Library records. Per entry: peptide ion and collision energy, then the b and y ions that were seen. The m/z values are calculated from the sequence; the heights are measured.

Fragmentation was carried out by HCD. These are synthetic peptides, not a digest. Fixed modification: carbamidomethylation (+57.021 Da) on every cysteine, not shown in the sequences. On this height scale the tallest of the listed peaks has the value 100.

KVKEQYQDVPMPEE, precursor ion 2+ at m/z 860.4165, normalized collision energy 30
374.156: 100 y3
1118.584: 26 b9
602.249: 19 y5
1346.677: 15 b11
1019.516: 6 b8
277.103: 5 y2
505.196: 5 y4
786.890: 5 b13²⁺
904.489: 5 b7
776.430: 4 b6
148.060: 3 y1
228.171: 3 b2
559.796: 3 b9²⁺
608.322: 3 b10²⁺
673.842: 3 b11²⁺
613.367: 2 b5
722.369: 2 b12²⁺

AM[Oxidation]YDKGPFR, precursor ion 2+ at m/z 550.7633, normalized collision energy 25
882.447: 100 y7
476.262: 71 y4
604.357: 62 y5
219.080: 59 b2
441.727: 55 y7²⁺
515.245: 49 y8²⁺
719.383: 41 y6
497.170: 25 b4
175.119: 20 y1
419.240: 13 y3
382.143: 12 b3
926.408: 7 b8
625.265: 5 b5
682.286: 4 b6
302.682: 2 y5²⁺
322.187: 2 y2
360.195: 1 y6²⁺

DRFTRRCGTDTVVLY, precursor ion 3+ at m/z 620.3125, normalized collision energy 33
182.081: 100 y1
295.165: 64 y2
733.352: 61 b12²⁺
782.886: 51 b13²⁺
633.294: 24 b10²⁺
839.428: 11 b14²⁺
683.818: 10 b11²⁺
575.780: 7 b9²⁺
272.135: 3 b2
416.730: 3 b6²⁺
794.401: 3 y13²⁺
394.234: 2 y3
720.867: 2 y12²⁺
525.257: 1 b8²⁺
670.343: 1 y11²⁺

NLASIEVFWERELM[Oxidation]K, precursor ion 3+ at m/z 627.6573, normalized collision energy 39
228.134: 100 b2
1154.566: 55 y8
147.113: 50 y1
1007.498: 41 y7
299.171: 36 b3
294.148: 30 y2
692.376: 23 y5
821.419: 23 y6
1253.635: 18 y9
577.787: 14 y8²⁺
1382.677: 14 y10
691.842: 9 y10²⁺
827.419: 9 y13²⁺
504.253: 7 y7²⁺
407.232: 5 y3
791.900: 5 y12²⁺
536.275: 4 y4

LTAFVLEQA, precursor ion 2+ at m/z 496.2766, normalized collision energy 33
532.313: 100 b5
218.114: 88 y2
215.139: 86 b2
433.245: 61 b4
645.397: 27 b6
286.176: 25 b3
347.156: 17 y3
460.240: 8 y4

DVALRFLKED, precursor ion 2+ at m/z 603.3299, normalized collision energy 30
536.811: 100 b9²⁺
815.477: 87 b7
943.572: 59 b8
134.045: 38 y1
391.182: 38 y3
286.140: 22 b3
263.087: 20 y2
702.393: 17 b6
920.520: 16 y7
460.764: 11 y7²⁺
545.816: 11 y9²⁺
555.325: 11 b5
807.436: 11 y6
472.290: 6 b8²⁺

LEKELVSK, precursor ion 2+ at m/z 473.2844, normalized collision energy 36
234.145: 100 y2
703.435: 79 y6
575.340: 55 y5
243.134: 50 b2
147.113: 49 y1
446.297: 41 y4
333.213: 39 y3
832.477: 38 y7
500.271: 29 b4
371.229: 25 b3
352.221: 13 y6²⁺
613.356: 12 b5
416.742: 5 y7²⁺
712.424: 4 b6

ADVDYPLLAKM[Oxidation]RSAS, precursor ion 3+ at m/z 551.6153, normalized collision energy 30
684.353: 100 y12²⁺
545.308: 96 y10²⁺
626.840: 74 y11²⁺
733.887: 50 y13²⁺
187.071: 32 b2
791.401: 22 y14²⁺
766.388: 19 y7
879.472: 10 y8
1089.609: 10 y10
695.350: 9 y6
567.255: 6 y5
286.140: 5 b3
401.167: 5 b4
106.050: 4 y1
440.239: 4 y8²⁺
496.781: 3 y9²⁺
992.556: 3 y9
420.220: 2 y4

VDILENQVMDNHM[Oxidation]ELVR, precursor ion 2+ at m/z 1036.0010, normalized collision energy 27
1160.519: 100 y9
328.187: 71 b3
175.119: 57 y1
1259.587: 57 y10
812.415: 43 b7
872.411: 43 y14²⁺
914.451: 43 y7
928.953: 43 y15²⁺
1029.478: 43 y8
1501.689: 43 y12
387.271: 29 y3
441.271: 29 b4
516.314: 29 y4
570.313: 29 b5
751.348: 29 y12²⁺
800.408: 29 y6
815.869: 29 y13²⁺
911.483: 29 b8
1387.646: 29 y11
274.187: 14 y2
663.349: 14 y5
1630.731: 14 y13

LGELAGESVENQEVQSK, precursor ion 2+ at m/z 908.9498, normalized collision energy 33
300.155: 100 b3
1333.623: 61 y12
961.458: 37 y8
1404.660: 35 y13
1147.559: 28 y10
171.113: 27 b2
832.416: 24 y7
590.314: 22 y5
147.113: 22 y1
362.203: 21 y3
461.272: 20 y4
234.145: 19 y2
759.376: 16 y14²⁺
1060.527: 15 y9

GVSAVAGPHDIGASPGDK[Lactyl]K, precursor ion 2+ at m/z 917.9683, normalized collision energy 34
616.330: 100 y5
347.229: 89 y2
831.421: 44 y8
1350.665: 40 y13
315.166: 39 b4
703.362: 35 y6
1219.607: 30 b14
891.432: 27 b10
1421.702: 24 y14
1293.643: 24 y12
1059.532: 22 y10
147.113: 22 y1
711.355: 20 y14²⁺
462.256: 17 y3
1488.708: 16 b17
944.505: 16 y9
1132.575: 15 b13
1196.591: 14 y11
598.799: 12 y11²⁺
776.405: 12 b9
1004.516: 11 b11
157.097: 10 b2

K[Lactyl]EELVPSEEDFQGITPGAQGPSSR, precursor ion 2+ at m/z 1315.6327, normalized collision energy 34
459.209: 100 b3
856.427: 63 y9
330.166: 54 b2
572.293: 35 b4
957.475: 29 y10
1127.580: 21 y12
503.257: 18 y5
1959.904: 17 y19
1402.707: 12 y14
175.119: 8 y1
702.353: 6 y7
631.316: 5 y6
262.151: 5 y2
446.236: 5 y4

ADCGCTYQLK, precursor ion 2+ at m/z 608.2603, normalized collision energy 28
869.419: 100 y7
515.228: 84 y8²⁺
1029.449: 43 y8
652.366: 33 y5
812.397: 33 y6
147.113: 27 y1
260.197: 27 y2
187.071: 22 b2
347.102: 20 b3
551.319: 20 y4
388.255: 15 y3
572.742: 9 y9²⁺
1144.476: 7 y9
404.123: 2 b4
406.702: 2 y6²⁺
564.154: 2 b5